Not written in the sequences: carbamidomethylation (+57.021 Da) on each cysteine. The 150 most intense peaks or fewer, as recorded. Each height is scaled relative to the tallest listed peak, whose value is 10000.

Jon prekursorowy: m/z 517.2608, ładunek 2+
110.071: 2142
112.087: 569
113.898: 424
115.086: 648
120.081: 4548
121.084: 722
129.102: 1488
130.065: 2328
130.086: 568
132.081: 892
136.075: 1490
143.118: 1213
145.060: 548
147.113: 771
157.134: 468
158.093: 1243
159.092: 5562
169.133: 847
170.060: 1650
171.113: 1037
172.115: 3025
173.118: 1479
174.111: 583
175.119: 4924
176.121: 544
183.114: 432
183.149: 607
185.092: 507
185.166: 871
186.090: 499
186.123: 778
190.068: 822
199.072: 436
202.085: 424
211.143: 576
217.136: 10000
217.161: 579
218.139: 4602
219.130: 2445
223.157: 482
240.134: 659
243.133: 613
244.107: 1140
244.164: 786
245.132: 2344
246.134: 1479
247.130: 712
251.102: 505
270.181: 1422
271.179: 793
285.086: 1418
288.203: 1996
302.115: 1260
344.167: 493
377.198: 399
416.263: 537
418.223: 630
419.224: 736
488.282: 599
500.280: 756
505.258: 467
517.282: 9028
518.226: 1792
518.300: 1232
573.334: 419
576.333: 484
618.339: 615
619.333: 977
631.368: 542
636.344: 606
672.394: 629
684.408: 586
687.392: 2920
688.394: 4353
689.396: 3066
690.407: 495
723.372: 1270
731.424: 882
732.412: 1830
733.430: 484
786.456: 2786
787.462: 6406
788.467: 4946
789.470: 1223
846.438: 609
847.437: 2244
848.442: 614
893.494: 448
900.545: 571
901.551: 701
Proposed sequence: WDLMAELR
Probability: 0.99
Molecular formula: C46H72N12O13S
Calculated mass: 1032.5063 Da
Mass error: +0.8 ppm
Share of listed intensity explained: 17%
Protein: Transcriptional regulator, AsnC family (Rmet_5648, Q1LBG9)
Location: 99-106
Species: Cupriavidus metallidurans
Measured neutral mass: 1032.507 Da
Stretches of unproven order: A5-E6
Fragment annotation:
112.087  imm R-NH3
158.093  y1-NH3+
159.092  imm W
175.119  y1+
176.121  y1+ iso1
271.179  y2-NH3+
288.203  y2+
302.115  b2+
488.282  y4+
619.333  y5+
732.412  y6+
847.437  y7+
848.442  y7+ iso1

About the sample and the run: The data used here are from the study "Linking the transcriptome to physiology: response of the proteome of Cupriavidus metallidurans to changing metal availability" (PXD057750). The sample comes from Cupriavidus metallidurans CH34. Sample conditions: medium: Tris-buffered mineral salt medium with sodium gluconate. Proteins were digested with trypsin. Instrument: Orbitrap Exploris 480; fragmentation: HCD.